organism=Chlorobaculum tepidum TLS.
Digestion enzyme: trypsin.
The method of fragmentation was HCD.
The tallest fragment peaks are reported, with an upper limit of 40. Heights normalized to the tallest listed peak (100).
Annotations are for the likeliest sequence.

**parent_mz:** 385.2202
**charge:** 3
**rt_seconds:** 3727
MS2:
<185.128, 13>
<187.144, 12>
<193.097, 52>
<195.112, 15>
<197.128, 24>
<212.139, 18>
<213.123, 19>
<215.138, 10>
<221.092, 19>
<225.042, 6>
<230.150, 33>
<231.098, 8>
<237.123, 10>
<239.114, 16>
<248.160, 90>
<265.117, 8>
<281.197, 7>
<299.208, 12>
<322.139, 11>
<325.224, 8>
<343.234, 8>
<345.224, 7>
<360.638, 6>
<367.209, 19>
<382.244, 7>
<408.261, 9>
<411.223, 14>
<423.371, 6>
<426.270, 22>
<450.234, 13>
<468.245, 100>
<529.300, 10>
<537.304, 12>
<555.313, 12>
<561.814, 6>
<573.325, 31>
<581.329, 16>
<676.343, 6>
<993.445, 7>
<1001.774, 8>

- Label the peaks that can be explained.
  248.160 y2 | 411.223 y3 | 468.245 y4 | 581.329 y5 | 230.150 b2 | 343.234 b3 | 573.325 b5 | 450.234 y4-H2O | 212.139 b2-H2O | 213.123 b2-NH3 | 325.224 b3-H2O | 426.270 b4-H2O | 555.313 b5-H2O | 187.144 internal TI-CO | 193.097 internal GY-CO | 197.128 internal TI-H2O | 215.138 internal TI | 221.092 internal GY | 231.098 internal TE | 237.123 internal YT-CO | 265.117 internal YT | 322.139 internal GYT

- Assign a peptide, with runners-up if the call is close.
  KTITEIGYTK
Match probability: 0.99